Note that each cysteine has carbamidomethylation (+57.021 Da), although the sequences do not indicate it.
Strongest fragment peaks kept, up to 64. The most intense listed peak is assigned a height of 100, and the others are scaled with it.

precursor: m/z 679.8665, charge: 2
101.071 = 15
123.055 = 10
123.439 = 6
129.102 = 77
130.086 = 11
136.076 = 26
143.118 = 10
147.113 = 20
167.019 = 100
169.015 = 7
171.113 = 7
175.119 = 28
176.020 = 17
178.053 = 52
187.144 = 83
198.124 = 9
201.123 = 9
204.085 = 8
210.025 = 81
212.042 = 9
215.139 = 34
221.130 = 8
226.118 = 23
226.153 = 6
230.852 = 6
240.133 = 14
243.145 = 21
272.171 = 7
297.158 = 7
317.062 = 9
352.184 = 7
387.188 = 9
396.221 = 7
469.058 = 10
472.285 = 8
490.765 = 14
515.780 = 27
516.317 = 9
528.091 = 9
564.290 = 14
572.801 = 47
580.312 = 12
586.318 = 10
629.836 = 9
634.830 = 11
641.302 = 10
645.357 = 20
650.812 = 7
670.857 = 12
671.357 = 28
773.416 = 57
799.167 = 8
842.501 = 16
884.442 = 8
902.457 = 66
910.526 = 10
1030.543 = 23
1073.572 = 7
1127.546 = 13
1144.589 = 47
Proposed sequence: TLNKEQEEVLR [firm, 99%]
Formula: C57H99N17O21; Monoisotopic mass: 1357.7201 Da; Explained intensity: 44%; Bond coverage: 7 of 10; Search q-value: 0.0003; Precursor neutral mass: 1357.718 Da; Residues whose order the peaks leave open: T1-L2, E8-L10
Annotated peaks:
m/z 101.071: immonium Q
m/z 175.119: y1
m/z 187.144: a2
m/z 215.139: b2
m/z 243.145: internal NK
m/z 515.780: y8++
m/z 516.317: y4
m/z 564.290: y9-NH3++
m/z 572.801: y9++
m/z 586.318: b5
m/z 645.357: y5
m/z 670.857: precursor-H2O++
m/z 671.357: precursor-NH3++
m/z 773.416: y6
m/z 884.442: y7-H2O
m/z 902.457: y7
m/z 1030.543: y8
m/z 1144.589: y9

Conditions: The analysed material came from Arabidopsis thaliana. Experimental condition: material: seedlings, GFP immunoprecipitate. The digesting enzyme was trypsin. Spectra from Q Exactive Plus.